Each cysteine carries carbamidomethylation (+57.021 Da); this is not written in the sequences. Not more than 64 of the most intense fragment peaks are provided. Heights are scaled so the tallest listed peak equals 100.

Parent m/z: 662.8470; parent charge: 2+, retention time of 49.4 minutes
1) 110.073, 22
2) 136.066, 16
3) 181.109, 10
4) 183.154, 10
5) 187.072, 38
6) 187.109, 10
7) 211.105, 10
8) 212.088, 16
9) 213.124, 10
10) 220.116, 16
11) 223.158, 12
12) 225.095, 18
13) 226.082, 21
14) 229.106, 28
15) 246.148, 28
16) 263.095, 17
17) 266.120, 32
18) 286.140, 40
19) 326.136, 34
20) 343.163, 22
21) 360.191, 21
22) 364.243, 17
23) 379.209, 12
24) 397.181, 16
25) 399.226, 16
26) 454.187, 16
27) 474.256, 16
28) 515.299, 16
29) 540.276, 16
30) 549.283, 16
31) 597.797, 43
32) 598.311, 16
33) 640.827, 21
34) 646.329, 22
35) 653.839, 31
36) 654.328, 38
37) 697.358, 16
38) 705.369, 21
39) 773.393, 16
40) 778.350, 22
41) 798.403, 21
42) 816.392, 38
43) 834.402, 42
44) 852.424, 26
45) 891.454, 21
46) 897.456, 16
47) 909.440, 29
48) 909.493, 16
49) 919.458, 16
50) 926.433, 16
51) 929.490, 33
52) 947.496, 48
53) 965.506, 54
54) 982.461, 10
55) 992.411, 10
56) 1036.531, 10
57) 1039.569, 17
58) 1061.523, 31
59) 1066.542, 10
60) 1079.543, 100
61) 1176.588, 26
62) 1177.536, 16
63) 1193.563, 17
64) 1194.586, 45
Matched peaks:
110.073 imm(H)
187.072 b2
246.148 y2
286.140 b3
343.163 y3-17
360.191 y3
379.209 internal IQH
399.226 b4
474.256 b9-18(2+)
540.276 b10(2+)
646.329 b6-18
653.839 prec-18(2+)
654.328 prec-17(2+)
798.403 y7
834.402 b8-18
852.424 b8
909.440 y8-17
947.496 b9-18
965.506 b9
1039.569 y9
1061.523 b10-18
1079.543 b10
Ranked matches:
1) EGVIQHSTINNL - 99%
PTMs: none
Theoretical neutral mass: 1323.6783 Da
Share of listed intensity explained: 47%
Cleavages seen: 7 of 11
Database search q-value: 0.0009
Cleavage: one end was not made by the enzyme

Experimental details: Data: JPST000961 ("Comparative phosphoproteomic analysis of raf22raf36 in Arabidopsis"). Sample species: Arabidopsis thaliana. Digestion: trypsin. Measured on TripleTOF 5600.